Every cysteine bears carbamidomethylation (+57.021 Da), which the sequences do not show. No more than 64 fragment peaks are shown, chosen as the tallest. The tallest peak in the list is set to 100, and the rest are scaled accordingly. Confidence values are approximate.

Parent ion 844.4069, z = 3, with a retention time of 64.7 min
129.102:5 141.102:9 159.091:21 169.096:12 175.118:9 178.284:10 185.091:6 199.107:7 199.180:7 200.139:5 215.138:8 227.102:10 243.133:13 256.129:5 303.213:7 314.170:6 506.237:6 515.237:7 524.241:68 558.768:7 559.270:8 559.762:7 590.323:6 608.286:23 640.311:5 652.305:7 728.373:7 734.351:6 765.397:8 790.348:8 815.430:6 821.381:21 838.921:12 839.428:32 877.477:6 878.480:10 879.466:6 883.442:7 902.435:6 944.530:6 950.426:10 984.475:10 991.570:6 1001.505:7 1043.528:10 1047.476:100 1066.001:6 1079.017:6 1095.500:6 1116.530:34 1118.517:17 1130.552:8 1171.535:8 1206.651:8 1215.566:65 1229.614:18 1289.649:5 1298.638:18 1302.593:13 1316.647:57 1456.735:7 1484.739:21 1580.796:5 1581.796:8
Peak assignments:
y1+	175.118
y4+	506.237
y6+	734.351
y7+	821.381
y8+	950.426
y9+	1047.476
y9++	524.241
y10+	1118.517
y10++	559.762
y11+	1215.566
y11++	608.286
y12+	1302.593
y19++	1079.017
b7+	902.435
b8+	1001.505
b9+	1116.530
b9++	558.768
b10+	1229.614
b11+	1316.647
b13+	1484.739
b14+	1581.796
y9-H2O++	515.237
b8-NH3+	984.475
b11-H2O+	1298.638
a13+	1456.735
internal-PA-CO	141.102
internal-PA	169.096
internal-SP	185.091
internal-PE-CO	199.107
internal-TL	215.138
internal-PE	227.102
internal-SPA	256.129
imm W	159.091
b9++ iso1	559.270
Candidate peptides:
  WSTLREEVDLSPAPESEVEAMR [99%]
Elemental formula: C108H171N29O39S
Calculated mass: 2530.2010 Da
Bonds covered: 13 of 21
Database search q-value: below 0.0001
From protein: Protein AAR2 homolog (AAR2, Q9Y312)

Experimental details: The sample is from Homo sapiens. Conditions of this sample: strain: U2OS; material: cells; genotype: overexpression of TMEM55B-GFP; extract: GFP immunoprecipitation, gel bands. For digestion, trypsin was used. Which instrument and fragmentation? Orbitrap Fusion Lumos and HCD.